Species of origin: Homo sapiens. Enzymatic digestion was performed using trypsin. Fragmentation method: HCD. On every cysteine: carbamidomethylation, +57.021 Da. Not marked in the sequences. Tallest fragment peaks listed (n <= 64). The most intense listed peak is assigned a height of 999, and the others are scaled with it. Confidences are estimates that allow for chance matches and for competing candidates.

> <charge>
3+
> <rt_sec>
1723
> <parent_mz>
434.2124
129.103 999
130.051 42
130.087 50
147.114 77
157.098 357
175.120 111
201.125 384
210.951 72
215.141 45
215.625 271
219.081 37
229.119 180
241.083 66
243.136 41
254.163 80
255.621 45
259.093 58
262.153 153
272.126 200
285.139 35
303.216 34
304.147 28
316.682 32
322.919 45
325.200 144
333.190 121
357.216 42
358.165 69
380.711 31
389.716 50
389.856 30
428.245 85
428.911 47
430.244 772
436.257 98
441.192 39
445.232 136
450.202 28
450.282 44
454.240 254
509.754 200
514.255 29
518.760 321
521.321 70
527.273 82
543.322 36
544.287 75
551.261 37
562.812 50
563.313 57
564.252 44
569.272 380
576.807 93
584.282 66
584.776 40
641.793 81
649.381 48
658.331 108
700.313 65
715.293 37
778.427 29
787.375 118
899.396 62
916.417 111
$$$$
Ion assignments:
y1	175.120
y2	262.153
y3	333.190
y4	430.244
y4++	215.625
y5	544.287
y6	658.331
y7	787.375
y8	916.417
b2	157.098
b3	272.126
b5	514.255
y8-NH3	899.396
y8-NH3++	450.202
y10-NH3++	564.252
a2	129.103
internal DL-CO	201.125
internal LQ(deam)-CO	215.141
internal DL	229.119
internal Q(deam)E-H2O	241.083
internal LQ(deam)	243.136
internal Q(deam)E	259.093
internal DLQ(deam)	358.165
Sequence: GVDLQ(deam)ENNPASR
Confidence: 99%
Formula: C52H85N17O22
Precursor error: +7.6 ppm
From protein: Ras-related protein Rab-5C (RAB5C, P51148)
Position in protein: 199-210
Precursor neutral mass: 1299.615 Da
Stretches of unproven order: G1-V2